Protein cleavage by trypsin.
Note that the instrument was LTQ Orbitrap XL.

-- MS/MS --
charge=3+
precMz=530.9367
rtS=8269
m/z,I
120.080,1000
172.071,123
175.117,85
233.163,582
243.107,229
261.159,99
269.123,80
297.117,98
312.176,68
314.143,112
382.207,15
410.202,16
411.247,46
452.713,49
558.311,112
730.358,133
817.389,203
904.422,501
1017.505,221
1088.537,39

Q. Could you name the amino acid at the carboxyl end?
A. R (arginine).

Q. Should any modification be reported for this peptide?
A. No, nothing to report.

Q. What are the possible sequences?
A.
  FLGNAALSSGDFVHR (99%)

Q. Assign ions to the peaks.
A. F immonium (120.08) | a2 (233.16) | y8 (904.42) | GNA internal (243.11) | y9 (1017.51) | y7 (817.39) | y6 (730.36) | GN internal (172.07) | y4 (558.31) | GNAA internal (314.14) | b2 (261.16) | y1 (175.12) | y2 (312.18) | y8(2+) (452.71) | y3 (411.25) | y10 (1088.54)

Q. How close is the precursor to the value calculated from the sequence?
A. The deviation from the calculated m/z of 530.9390 is -4.2 ppm.